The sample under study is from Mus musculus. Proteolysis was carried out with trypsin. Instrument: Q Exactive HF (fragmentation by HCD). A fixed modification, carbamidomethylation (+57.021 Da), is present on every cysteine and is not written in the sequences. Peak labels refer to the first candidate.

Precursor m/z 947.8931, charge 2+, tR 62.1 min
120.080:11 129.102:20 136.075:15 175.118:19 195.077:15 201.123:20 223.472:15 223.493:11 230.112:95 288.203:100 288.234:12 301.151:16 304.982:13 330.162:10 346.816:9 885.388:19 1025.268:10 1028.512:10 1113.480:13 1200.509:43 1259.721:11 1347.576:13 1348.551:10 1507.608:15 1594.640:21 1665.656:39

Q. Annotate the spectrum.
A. {"y1 +R": 175.118, "y2 +L": 288.203, "y7": 885.388, "y9 +NN": 1113.480, "y10 +S": 1200.509, "y11 +F": 1347.576, "y12 +C": 1507.608, "y13 +S": 1594.640, "b2 +TQ": 230.112, "b3 +A": 301.151, "imm. F": 120.080, "imm. Y": 136.075}

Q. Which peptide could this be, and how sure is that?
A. TQASCFSNNYMMGDLR (very high)